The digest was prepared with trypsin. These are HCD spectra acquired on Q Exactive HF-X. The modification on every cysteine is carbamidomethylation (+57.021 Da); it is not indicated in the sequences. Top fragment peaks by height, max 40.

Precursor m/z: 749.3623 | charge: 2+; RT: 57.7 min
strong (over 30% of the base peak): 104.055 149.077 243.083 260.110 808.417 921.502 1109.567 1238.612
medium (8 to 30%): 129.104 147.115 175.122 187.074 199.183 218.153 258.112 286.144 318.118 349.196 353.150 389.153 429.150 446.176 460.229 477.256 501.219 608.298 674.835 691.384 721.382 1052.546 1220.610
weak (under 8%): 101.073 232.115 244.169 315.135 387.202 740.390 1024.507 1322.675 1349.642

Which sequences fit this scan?
MQEGMLSLMQMAK
Est. probability: 0.99

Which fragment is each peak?
  101.07 imm(Q)
  104.06 imm(M)
  129.10 y1-H2O+
  147.12 y1+
  187.07 int. EG
  218.15 y2+
  232.12 a2+
  243.08 b2-NH3+
  258.11 int. QE
  260.11 b2+
  315.14 int. QEG
  318.12 int. EGM
  349.20 y3+
  389.15 b3+
  429.15 b4-NH3+
  446.18 b4+
  460.23 y4-NH3+
  477.26 y4+
  608.30 y5+
  674.84 y12-H2O++
  721.38 y6+
  808.42 y7+
  921.50 y8+
  1052.55 y9+
  1109.57 y10+
  1220.61 y11-H2O+
  1238.61 y11+
  1349.64 y12-NH3+

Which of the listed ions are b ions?
b2, b3 and b4.